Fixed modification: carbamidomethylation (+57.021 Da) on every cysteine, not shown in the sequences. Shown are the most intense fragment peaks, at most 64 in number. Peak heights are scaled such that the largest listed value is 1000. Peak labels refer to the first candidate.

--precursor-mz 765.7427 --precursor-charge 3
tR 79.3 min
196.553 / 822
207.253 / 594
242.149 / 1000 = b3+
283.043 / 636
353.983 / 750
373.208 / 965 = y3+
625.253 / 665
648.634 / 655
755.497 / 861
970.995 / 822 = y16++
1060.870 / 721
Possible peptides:
  GAIITNIRTEHDVNIQFPEK, probability 60%
Precursor neutral mass: 2294.206 Da

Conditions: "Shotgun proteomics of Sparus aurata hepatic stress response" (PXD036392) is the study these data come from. Sample from Sparus aurata. Experimental condition: material: liver; trial: overcrowding; time: 54 days. Digestion was done with trypsin. Instrument: Q Exactive.